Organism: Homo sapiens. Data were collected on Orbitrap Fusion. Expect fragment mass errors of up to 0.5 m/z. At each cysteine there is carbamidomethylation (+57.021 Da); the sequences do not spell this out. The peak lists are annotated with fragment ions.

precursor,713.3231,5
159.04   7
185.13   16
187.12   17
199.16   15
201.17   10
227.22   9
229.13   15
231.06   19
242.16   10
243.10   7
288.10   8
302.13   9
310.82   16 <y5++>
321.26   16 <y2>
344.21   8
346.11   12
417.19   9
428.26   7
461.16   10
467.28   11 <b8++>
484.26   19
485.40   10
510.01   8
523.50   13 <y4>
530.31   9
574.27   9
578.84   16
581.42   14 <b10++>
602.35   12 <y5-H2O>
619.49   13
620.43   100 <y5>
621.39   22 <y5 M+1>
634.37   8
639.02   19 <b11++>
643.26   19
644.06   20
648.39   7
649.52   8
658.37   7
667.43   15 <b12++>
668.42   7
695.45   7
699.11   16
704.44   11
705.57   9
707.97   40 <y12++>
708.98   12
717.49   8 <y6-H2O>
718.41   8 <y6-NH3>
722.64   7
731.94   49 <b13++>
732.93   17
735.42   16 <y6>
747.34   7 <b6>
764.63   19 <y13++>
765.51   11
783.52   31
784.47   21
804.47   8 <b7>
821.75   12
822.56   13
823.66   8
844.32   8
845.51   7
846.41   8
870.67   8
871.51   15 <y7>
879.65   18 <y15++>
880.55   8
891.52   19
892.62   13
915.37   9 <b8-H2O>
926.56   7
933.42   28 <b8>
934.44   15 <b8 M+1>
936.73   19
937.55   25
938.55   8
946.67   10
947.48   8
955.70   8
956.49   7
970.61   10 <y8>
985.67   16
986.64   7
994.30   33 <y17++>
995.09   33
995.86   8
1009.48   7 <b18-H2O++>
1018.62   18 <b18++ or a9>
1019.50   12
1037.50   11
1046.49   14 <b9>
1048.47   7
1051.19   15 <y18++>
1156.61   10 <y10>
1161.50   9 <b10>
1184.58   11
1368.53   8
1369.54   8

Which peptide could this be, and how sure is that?
1. K[Label:13C(6)15N(2)]K[Label:13C(6)15N(2)]EDDDGEIDDGEIDDDDLEEGEVK[Label:13C(6)15N(2)]DPSDR[Label:13C(6)15N(4)]K[Label:13C(6)15N(2)]: very strong, 99%

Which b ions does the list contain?
b6, b7, b8, b9, b10, b11, b12 and b13.

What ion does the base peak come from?
Peak at m/z 620.43, assigned y5: the last 5 residues (PSDRK), charge 1+.

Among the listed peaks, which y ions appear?
y2, y4, y5, y6, y7, y8, y10, y12, y13, y15, y17 and y18.